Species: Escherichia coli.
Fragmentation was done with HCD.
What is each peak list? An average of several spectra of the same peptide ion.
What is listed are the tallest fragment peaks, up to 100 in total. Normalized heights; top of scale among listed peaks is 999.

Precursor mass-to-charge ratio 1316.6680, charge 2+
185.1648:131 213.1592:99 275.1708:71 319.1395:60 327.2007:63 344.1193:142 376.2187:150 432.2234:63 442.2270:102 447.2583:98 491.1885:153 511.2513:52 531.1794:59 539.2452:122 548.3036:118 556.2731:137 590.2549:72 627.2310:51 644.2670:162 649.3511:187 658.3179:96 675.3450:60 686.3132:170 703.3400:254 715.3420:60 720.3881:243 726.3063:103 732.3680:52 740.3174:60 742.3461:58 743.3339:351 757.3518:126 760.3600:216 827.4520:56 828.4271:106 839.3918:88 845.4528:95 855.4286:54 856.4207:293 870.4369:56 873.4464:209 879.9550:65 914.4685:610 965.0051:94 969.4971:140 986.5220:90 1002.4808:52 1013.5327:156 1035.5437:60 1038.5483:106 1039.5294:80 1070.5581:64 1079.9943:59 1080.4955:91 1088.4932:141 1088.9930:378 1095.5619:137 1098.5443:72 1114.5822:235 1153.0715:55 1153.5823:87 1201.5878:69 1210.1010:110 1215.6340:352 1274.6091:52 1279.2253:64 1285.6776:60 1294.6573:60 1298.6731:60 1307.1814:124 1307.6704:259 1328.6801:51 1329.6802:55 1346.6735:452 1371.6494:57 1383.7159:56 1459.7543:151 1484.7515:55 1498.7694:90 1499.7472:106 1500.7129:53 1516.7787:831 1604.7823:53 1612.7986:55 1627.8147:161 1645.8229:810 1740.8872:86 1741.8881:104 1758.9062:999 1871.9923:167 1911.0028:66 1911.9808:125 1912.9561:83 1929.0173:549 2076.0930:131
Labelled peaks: a_2 = 185.1648, b_2 = 213.1592, y_2 = 275.1708, int. NFG = 319.1395, b_3 = 327.2007, int. NDN = 344.1193, y_3 = 376.2187, int. NFGI = 432.2234, b_4 = 442.2270, y_4 = 447.2583, int. NDNF = 491.1885, b_5-17 = 539.2452, y_5 = 548.3036, b_5 = 556.2731, y_6 = 649.3511, a_6 = 675.3450, b_6-17 = 686.3132, b_6 = 703.3400, y_7 = 720.3881, a_7 = 732.3680, b_7-18 = 742.3461, b_7-17 = 743.3339, b_7 = 760.3600, a_8 = 845.4528, b_8-18 = 855.4286, b_8-17 = 856.4207, b_8 = 873.4464, b_9-17 = 969.4971, b_9 = 986.5220, b_10-17 = 1098.5443, y_21(2+) = 1153.5823, y_22-18(2+) = 1201.5878, b_12 = 1285.6776, precursor-18(2+) = 1307.6704, y_14-18 = 1499.7472, y_16-18 = 1741.8881, y_18-18 = 1911.9808, b_17 = 1912.9561
Peptide candidates:
1) VINDNFGIIEGLM(+15.99)TT(+42.01)VHATTATQK - confident, 98%
Mods: oxidation on M13 and acetylation on T15; Share of listed intensity explained: 35%; Species: Escherichia coli